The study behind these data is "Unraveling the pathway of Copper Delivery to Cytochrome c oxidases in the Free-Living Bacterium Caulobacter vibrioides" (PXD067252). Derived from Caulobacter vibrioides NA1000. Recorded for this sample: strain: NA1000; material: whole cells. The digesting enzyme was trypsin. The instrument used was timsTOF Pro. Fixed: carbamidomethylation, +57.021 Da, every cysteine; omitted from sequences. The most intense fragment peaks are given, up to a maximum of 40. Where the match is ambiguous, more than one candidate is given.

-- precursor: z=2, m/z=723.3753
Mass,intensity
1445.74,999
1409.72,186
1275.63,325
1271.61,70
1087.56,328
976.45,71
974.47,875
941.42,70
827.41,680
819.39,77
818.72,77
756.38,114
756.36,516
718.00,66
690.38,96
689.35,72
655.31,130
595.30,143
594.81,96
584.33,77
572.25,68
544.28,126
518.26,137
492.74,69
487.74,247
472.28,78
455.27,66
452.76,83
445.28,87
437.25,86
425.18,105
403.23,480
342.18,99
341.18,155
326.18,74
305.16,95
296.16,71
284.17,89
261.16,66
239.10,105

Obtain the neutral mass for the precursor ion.
Applying (m/z − 1.00728) × 2 yields 1444.736 Da.

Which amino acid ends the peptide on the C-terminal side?
R, that is, arginine.

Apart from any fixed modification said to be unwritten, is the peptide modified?
Negative.

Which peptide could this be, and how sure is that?
GLSTLFATHDIDR
Match probability: 99%

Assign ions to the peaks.
341.18 -> b4-H2O+ | 403.23 -> y3+ | 425.18 -> int ATHD | 472.28 -> b5+ | 487.74 -> y8++ | 518.26 -> y4+ | 544.28 -> y9++ | 594.81 -> y10++ | 655.31 -> y5+ | 690.38 -> b7+ | 756.36 -> y6+ | 827.41 -> y7+ | 974.47 -> y8+ | 1087.56 -> y9+ | 1271.61 -> b12+ | 1275.63 -> y11+ | 1445.74 -> precursor+

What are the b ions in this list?
b5, b7 and b12.

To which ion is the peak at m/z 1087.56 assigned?
m/z 1087.56 = y9+; the last 9 residues (LFATHDIDR), charge 1+.